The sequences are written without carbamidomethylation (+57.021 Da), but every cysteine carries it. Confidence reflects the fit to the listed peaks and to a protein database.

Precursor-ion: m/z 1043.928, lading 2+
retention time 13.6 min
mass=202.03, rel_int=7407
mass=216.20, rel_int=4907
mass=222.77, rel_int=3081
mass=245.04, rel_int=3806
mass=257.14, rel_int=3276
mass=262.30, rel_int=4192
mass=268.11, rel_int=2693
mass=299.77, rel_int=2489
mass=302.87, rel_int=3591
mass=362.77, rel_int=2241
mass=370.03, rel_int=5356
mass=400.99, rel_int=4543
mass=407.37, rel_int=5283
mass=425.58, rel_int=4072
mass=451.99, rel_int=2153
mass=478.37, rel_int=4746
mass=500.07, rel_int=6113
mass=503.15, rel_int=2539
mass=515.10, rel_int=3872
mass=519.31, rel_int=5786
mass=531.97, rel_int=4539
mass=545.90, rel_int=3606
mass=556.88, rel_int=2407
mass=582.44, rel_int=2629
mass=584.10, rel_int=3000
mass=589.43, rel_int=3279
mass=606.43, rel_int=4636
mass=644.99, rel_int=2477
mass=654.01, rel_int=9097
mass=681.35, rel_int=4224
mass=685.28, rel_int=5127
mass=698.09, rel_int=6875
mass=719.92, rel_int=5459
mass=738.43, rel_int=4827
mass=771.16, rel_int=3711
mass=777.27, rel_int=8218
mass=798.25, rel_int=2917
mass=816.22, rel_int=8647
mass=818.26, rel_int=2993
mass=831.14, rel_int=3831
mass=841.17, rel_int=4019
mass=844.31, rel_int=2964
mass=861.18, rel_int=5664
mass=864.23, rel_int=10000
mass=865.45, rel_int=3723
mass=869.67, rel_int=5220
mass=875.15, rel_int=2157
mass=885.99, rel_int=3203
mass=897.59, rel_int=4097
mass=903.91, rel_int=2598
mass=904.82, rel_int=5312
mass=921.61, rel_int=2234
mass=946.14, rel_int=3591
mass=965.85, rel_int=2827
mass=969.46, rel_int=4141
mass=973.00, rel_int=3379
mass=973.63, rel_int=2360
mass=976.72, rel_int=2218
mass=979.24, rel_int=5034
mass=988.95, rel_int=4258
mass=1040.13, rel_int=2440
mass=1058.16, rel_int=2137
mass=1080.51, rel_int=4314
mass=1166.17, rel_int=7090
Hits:
1) SNTSTNDNSSNTSGNQDTDK: 0.99
Formula: C76H123N27O42
Calculated monoisotopic mass: 2085.8319 Da
Share of listed intensity explained: 18%
Bonds covered: 6 of 19
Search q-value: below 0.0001
Protein's organism: Bacillus subtilis
Observed mass: 2085.841 Da
Ion assignments: 202.03: b2; 302.87: b3; 478.37: y4; 777.27: y7; 816.22: b8-H2O; 864.23: y8; 1166.17: y11

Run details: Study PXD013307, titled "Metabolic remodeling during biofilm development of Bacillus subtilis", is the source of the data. Origin (species): Bacillus subtilis subsp. subtilis NCIB 3610 = ATCC 6051 = DSM 10. Sample details: strain: NCIB 3610; material: pellicle biofilm cells; time: 28 h. Proteins were digested with trypsin. Tandem mass spectra were obtained by HCD. Fragments were measured at unit resolution, so match them within 0.5 m/z.